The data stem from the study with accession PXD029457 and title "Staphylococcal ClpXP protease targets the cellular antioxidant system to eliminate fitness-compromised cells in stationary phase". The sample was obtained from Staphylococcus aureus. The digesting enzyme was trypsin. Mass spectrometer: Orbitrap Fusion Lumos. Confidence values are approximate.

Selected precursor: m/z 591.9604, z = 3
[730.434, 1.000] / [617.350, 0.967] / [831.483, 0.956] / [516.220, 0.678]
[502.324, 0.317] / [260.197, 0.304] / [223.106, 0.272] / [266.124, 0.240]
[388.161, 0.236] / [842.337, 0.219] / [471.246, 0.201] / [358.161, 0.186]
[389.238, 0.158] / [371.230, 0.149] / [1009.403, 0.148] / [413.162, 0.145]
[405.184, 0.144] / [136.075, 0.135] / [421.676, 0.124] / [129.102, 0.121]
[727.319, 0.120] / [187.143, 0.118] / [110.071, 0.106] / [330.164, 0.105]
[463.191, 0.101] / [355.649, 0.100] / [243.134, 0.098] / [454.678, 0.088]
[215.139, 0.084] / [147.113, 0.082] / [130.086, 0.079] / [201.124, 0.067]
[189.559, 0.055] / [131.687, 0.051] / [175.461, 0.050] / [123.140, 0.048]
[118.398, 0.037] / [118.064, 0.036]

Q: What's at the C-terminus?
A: Lysine [K].

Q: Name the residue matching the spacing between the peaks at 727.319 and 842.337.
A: Spacing 115.018 -> aspartate (D), residue mass 115.027.

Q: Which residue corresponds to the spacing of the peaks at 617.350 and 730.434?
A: The separation is 113.084, consistent with leucine or isoleucine (L/I) at residue mass 113.084.

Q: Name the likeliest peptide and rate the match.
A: SYHQPNDTTLDIELK [confident]

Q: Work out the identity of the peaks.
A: 147.11 y1, 260.20 y2, 389.24 y3, 502.32 y4, 617.35 y5, 730.43 y6, 831.48 y7, 388.16 b3, 516.22 b4, 727.32 b6, 842.34 b7, 421.68 b7++, 129.10 y1-H2O, 130.09 y1-NH3, 371.23 y3-H2O, 355.65 b6-NH3++, 413.16 b7-NH3++, 463.19 b8-H2O++, 223.11 a2, 187.14 int. TL-CO, 215.14 int. TL, 243.13 int. IE, 266.12 int. HQ, 330.16 int. TLD, 358.16 int. DIE, 471.25 int. LDIE, 110.07 Imm-H, 136.08 Imm-Y

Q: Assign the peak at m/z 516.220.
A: The peak at m/z 516.220 is b4: the first 4 residues (SYHQ), charge 1+.